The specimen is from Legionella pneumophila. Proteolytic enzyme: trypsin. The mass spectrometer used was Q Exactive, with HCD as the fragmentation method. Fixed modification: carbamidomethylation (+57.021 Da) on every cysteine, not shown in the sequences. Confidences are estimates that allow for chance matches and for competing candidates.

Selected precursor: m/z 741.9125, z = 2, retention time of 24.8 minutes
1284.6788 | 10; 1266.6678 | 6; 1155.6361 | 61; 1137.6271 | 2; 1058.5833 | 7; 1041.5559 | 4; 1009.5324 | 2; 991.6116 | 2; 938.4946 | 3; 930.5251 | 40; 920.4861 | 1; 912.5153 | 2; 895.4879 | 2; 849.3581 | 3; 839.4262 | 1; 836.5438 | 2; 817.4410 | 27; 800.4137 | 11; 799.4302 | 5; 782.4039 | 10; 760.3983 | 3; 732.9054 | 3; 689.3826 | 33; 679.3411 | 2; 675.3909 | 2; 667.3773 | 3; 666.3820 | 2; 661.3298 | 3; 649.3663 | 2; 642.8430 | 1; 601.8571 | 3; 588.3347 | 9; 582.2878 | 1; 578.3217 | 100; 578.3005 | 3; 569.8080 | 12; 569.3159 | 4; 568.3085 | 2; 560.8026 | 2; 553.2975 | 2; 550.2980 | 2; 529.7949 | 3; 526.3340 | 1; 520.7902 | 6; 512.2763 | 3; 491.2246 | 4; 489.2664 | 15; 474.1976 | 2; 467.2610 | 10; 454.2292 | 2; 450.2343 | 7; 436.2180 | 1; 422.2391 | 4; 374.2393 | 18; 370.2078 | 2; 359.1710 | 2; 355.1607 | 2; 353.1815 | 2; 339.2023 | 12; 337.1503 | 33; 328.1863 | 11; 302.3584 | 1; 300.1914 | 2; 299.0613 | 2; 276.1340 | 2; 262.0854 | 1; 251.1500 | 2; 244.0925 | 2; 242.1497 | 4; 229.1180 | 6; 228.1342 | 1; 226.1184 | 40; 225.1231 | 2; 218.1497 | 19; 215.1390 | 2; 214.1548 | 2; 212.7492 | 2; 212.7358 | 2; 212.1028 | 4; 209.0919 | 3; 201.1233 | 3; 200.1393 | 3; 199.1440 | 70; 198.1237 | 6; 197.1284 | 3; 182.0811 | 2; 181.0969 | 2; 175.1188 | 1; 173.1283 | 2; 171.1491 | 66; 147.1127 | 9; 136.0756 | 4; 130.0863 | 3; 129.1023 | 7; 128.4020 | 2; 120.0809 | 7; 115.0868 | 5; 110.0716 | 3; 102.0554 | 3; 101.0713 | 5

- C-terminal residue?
  K, that is, lysine.

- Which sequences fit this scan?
  * VVQ(+0.98)PQLQTVDGVAK, probability 99%

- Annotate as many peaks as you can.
  147.1127 → y_1
218.1497 → y_2
374.2393 → y_4
489.2664 → y_5
588.3347 → y_6
689.3826 → y_7
817.4410 → y_8
930.5251 → y_9
1058.5833 → y_10
529.7949 → y_10(2+)
1155.6361 → y_11
578.3217 → y_11(2+)
1284.6788 → y_12
642.8430 → y_12(2+)
199.1440 → b_2
328.1863 → b_3
553.2975 → b_5
666.3820 → b_6
895.4879 → b_8
129.1023 → y_1-18
130.0863 → y_1-17
200.1393 → y_2-18
201.1233 → y_2-17
799.4302 → y_8-18
800.4137 → y_8-17
912.5153 → y_9-18
1041.5559 → y_10-17
520.7902 → y_10-18(2+)
1137.6271 → y_11-18
569.3159 → y_11-18(2+)
569.8080 → y_11-17(2+)
1266.6678 → y_12-18
171.1491 → a_2
300.1914 → a_3
732.9054 → prec-18(2+)
198.1237 → int(PQ-28)
214.1548 → int(QL-28)
226.1184 → int(PQ)
228.1342 → int(GVA)
229.1180 → int(VQ(+0.98))
242.1497 → int(QL)
339.2023 → int(PQL)
355.1607 → int(Q(+0.98)PQ)
370.2078 → int(QLQ)
454.2292 → int(VQ(+0.98)PQ)
467.2610 → int(PQLQ)
568.3085 → int(PQLQT)
667.3773 → int(PQLQTV)
101.0713 → immonium Q

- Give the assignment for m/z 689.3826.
  m/z: 689.3826 | Ion: y_7 | Description: the last 7 residues (TVDGVAK), charge 1+

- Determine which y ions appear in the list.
  y1, y2, y4, y5, y6, y7, y8, y9, y10, y11 and y12.

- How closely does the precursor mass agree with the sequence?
  The theoretical value, m/z 741.9118, yields a relative error of +1.0 ppm.